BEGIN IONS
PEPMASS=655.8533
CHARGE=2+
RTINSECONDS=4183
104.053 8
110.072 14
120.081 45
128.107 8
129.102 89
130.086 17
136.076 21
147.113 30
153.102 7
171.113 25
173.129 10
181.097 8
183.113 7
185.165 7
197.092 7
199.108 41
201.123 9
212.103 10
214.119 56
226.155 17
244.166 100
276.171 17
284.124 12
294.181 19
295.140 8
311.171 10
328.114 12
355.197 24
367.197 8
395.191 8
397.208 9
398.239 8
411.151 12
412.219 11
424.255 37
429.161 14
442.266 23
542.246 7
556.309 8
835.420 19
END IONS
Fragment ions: 147.113 is y1, 294.181 is y2, 835.420 is y7, 201.123 is b2, 129.102 is y1-H2O, 130.086 is y1-NH3, 276.171 is y2-H2O, 183.113 is b2-H2O, 556.309 is b5-NH3, 173.129 is a2, 328.114 is int. PDD, 429.161 is int. PDDT, 542.246 is int. PDDTI, 120.081 is imm F
Candidates, best first:
1. VTFKPDDTIFK (90%)
Calculated monoisotopic mass: 1309.6918 Da | Matched intensity: 38% | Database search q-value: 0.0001 | Measured neutral mass: 1309.692 Da | Order not shown by the fragments: V1-T2, F3-K4, P5-I9

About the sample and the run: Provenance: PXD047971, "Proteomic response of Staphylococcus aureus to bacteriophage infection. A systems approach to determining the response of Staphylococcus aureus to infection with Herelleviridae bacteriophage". The sample comes from Staphylococcus aureus. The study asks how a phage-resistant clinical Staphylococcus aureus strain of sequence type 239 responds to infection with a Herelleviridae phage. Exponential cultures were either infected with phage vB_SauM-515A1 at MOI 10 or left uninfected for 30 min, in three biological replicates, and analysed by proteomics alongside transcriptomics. Sample details: strain: SA191REV (sequence type 239); material: cells; medium: LB. Enzymatic digestion was performed using trypsin. For these measurements the instrument was Q Exactive HF.